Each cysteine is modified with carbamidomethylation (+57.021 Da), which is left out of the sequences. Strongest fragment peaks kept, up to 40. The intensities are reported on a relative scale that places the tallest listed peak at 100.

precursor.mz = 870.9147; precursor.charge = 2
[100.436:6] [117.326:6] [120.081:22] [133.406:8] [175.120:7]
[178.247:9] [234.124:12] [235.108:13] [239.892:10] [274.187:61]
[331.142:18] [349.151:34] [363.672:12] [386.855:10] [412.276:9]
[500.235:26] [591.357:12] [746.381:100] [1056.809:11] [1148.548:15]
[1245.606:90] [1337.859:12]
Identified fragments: 175.12 -> y1; 274.19 -> y2; 746.38 -> y6; 1148.55 -> y10; 1245.61 -> y11; 235.11 -> b2; 349.15 -> b3; 331.14 -> b3-H2O; 500.24 -> int. PSSLD; 120.08 -> imm. F
Hits:
  FSNFPSSLDPYPDVR (confidence 99%)
PTMs: none; Elemental formula: C80H113N19O25; Theoretical neutral mass: 1739.8155 Da; Precursor error: -0.4 ppm; Bond coverage: 7 of 14; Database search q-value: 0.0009; Residues whose order the peaks leave open: F1-S2, S6-D9, P10-D13

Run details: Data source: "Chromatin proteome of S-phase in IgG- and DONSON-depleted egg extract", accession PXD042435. organism=Xenopus laevis. Protein cleavage by trypsin. The spectra were recorded on Orbitrap Fusion Lumos.